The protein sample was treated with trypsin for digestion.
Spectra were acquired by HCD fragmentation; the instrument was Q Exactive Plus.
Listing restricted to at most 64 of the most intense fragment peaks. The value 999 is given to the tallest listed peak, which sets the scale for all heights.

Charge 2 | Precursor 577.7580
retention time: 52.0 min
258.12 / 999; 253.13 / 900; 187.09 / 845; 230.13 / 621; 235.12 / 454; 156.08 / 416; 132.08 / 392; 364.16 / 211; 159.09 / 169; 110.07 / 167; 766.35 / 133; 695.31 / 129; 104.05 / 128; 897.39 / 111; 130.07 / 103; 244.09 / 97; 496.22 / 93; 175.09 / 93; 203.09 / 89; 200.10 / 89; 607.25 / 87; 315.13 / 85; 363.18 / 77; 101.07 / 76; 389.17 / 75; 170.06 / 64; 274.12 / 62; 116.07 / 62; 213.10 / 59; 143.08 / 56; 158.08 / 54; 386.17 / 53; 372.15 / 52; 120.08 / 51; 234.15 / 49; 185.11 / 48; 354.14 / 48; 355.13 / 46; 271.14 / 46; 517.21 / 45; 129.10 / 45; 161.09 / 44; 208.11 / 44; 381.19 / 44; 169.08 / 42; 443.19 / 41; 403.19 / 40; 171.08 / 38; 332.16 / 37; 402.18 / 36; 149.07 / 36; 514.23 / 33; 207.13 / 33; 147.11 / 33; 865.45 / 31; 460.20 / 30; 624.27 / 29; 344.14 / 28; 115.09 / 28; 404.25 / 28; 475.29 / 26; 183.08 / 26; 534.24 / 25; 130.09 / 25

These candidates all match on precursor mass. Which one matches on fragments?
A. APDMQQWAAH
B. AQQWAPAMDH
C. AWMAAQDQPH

Chosen: C (AWMAAQDQPH). b and y ions matched: 1 for A, 2 for B and 11 for C.

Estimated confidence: very high
Interpreted peaks: y1+ at 156.08 | y2+ at 253.13 | y3+ at 381.19 | y4+ at 496.22 | y5+ at 624.27 | y6+ at 695.31 | y7+ at 766.35 | y8+ at 897.39 | b2+ at 258.12 | b3+ at 389.17 | b4+ at 460.20 | y2-H2O+ at 235.12 | y3-H2O+ at 363.18 | y3-NH3+ at 364.16 | y5-NH3+ at 607.25 | a2+ at 230.13 | internal-AA-CO at 115.09 | internal-AA at 143.08 | internal-MA-CO at 175.09 | internal-AQ at 200.10 | internal-MA at 203.09 | internal-QD at 244.09 | internal-AAQ at 271.14 | internal-MAA at 274.12 | internal-AQD at 315.13 | internal-QDQ at 372.15 | internal-AAQD at 386.17 | internal-MAAQ at 402.18 | Q immonium at 101.07 | M immonium at 104.05 | H immonium at 110.07 | W immonium at 159.09